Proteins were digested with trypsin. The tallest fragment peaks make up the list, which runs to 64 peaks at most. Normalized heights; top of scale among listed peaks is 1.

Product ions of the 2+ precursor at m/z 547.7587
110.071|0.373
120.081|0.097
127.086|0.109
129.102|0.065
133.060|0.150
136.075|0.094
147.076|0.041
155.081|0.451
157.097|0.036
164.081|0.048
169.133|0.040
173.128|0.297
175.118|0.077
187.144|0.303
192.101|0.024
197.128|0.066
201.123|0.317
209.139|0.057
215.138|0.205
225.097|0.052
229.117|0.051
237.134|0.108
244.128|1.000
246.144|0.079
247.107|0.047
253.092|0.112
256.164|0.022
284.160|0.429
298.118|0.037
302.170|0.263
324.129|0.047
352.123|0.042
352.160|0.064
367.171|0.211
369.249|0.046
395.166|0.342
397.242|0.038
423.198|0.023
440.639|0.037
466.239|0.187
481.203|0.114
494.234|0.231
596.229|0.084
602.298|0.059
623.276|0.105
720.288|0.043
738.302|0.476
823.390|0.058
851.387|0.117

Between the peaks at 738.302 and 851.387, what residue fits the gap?
The difference is 113.085, which corresponds to leucine or isoleucine (L/I), residue mass 113.084.

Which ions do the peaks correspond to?
y2 147.076 | y3 244.128 | b4 395.166 | b5 494.234 | b6 623.276 | b7 738.302 | b8 851.387 | b7-H2O 720.288 | a4 367.171 | a5 466.239 | a8 823.390 | int. ADH 324.129 | int. DHV 352.160 | int. ADHV 423.198 | int. DHVE 481.203 | imm(H) 110.071

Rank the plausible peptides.
AADHVEDLPGA
Confidence: 99%

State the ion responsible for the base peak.
The peak at m/z 244.128 is y3: the last 3 residues (PGA), charge 1+.

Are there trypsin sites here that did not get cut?
None present.